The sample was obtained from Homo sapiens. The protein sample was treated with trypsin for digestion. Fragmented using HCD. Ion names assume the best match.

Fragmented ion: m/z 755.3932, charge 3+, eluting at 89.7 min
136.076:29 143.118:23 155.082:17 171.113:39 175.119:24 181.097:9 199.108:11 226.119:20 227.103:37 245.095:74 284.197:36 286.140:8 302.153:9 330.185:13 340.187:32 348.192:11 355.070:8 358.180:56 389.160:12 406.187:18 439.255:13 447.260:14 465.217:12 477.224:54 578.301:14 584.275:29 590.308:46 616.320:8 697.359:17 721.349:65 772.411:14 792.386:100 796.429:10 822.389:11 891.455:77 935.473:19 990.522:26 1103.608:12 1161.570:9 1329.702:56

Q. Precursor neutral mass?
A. With 1.00728 as the proton mass, (m/z − 1.00728) × 3 = 2263.158 Da.

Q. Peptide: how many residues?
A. Residues: 20.

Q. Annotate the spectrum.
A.
792.386	y7
891.455	y8
245.095	int(PM[+15.9949])
721.349	y6
358.180	int(PM[+15.9949]I)
1329.702	y12
477.224	y4
590.308	y5
171.113	b2
227.103	int(PE)
284.197	b3
340.187	int(IPE)
136.076	imm Y
584.275	int(PM[+15.9949]IPE)
990.522	y9
175.119	y1
143.118	a2
935.473	b8
406.187	y3
697.359	int(PM[+15.9949]IPEL)
447.260	b4
578.301	b5
439.255	int(PELV)
389.160	y3-17
1103.608	y10
822.389	b7
348.192	int(AIY)
199.108	int(PE-28)
302.153	int(VAM)
1161.570	b10

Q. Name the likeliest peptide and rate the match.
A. VAIYMPM[+15.9949]IPELVVAMLAC[+57.0215]AR
Confidence in the match: highly likely

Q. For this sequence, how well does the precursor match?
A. Compared with the calculated m/z (755.3940), the error amounts to -1.0 ppm.